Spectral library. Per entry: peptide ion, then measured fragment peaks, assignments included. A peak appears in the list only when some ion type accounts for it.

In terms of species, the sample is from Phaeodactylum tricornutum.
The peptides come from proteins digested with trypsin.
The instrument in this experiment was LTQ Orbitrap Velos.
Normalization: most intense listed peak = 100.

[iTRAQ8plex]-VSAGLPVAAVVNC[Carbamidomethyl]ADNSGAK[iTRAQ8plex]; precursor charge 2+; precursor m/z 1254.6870
Ion at 1509.776, int. 5 <y12>
Ion at 1240.582, int. 5 <y9>
Ion at 1070.636, int. 13 <b9>
Ion at 999.610, int. 14 <b8>
Ion at 928.574, int. 13 <b7>
Ion at 895.469, int. 7 <y6>
Ion at 829.512, int. 5 <b6>
Ion at 780.448, int. 14 <y5>
Ion at 732.452, int. 77 <b5>
Ion at 704.457, int. 39 <a5>
Ion at 666.402, int. 13 <y4>
Ion at 619.368, int. 100 <b4>
Ion at 579.377, int. 11 <y3>
Ion at 562.346, int. 21 <b3>
Ion at 544.333, int. 9 <b3-18>
Ion at 534.352, int. 10 <a3>
Ion at 522.355, int. 11 <y2>
Ion at 491.311, int. 24 <b2>
Ion at 473.298, int. 15 <b2-18>
Ion at 451.317, int. 20 <y1>
Ion at 438.271, int. 18 <PVAAV internal>
Ion at 404.279, int. 77 <b1>
Ion at 376.284, int. 18 <a1>
Ion at 339.204, int. 26 <AGLP internal>
Ion at 305.210, int. 22 <tag ion>
Ion at 268.165, int. 19 <GLP internal>
Ion at 197.128, int. 8 <PV internal>
Ion at 169.134, int. 8 <PV-28 internal>
Certainty: confident